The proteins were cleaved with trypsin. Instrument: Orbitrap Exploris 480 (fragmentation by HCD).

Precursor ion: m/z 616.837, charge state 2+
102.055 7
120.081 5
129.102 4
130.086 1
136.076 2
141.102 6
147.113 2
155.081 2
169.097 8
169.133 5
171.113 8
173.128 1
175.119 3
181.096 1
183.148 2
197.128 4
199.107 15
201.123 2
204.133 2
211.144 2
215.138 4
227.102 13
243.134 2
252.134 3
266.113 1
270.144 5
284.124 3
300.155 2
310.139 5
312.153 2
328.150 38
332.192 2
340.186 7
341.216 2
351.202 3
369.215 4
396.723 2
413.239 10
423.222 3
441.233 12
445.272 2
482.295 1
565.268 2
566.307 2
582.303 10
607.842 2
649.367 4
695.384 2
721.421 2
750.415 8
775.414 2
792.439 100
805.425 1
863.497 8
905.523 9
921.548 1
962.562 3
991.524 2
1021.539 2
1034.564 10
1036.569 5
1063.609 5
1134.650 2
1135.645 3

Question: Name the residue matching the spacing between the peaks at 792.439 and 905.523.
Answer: The residue mass of leucine or isoleucine (L/I) is 113.084, which matches the gap of 113.084.

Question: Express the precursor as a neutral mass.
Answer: Using (m/z − 1.00728) × 2, the mass is 1231.659 Da.

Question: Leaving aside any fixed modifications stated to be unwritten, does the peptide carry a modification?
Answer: No, there is none to report.

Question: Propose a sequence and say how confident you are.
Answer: TPEIPLPFYR, almost certain

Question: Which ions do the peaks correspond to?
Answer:
102.055: E immonium
120.081: F immonium
136.076: Y immonium
171.113: a2
175.119: y1
181.096: b2-H2O
183.148: int. IP-CO
199.107: b2
211.144: int. IP
215.138: int. EI-CO
227.102: int. PE
243.134: int. EI
300.155: a3
310.139: b3-H2O
328.150: b3
340.186: int. PEI
396.723: y6++
413.239: a4
423.222: b4-H2O
441.233: b4
566.307: y9++
582.303: y4
695.384: y5
775.414: y6-NH3
792.439: y6
905.523: y7
1034.564: y8

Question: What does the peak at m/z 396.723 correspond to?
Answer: For m/z 396.723, the assignment is y6++: the last 6 residues (PLPFYR), charge 2+.

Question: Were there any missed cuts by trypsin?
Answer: No.

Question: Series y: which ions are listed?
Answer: y1, y4, y5, y6, y7, y8 and y9.

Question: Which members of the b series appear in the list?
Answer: b2, b3 and b4.